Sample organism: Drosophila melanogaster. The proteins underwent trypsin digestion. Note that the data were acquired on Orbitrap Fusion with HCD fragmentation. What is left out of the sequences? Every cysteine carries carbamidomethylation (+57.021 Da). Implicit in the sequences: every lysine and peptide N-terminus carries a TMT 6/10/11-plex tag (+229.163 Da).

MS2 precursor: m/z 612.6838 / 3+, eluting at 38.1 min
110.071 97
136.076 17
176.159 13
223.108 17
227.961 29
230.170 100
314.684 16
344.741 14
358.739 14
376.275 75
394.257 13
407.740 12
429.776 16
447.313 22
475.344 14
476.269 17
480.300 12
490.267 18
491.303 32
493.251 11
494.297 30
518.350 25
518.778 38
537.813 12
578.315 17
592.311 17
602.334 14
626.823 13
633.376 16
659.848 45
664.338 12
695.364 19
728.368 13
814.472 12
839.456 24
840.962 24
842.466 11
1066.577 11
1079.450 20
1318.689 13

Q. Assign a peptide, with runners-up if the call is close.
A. KEAAESEDAAK, 0.99

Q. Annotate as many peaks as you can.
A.
230.170 cleaved tag
358.739 b2(2+)
376.275 y1
394.257 b3(2+)
429.776 b4(2+)
447.313 y2
494.297 b5(2+)
518.350 y3
537.813 b6(2+)
602.334 b7(2+)
633.376 y4
659.848 b8(2+)
695.364 b9(2+)
1318.689 b8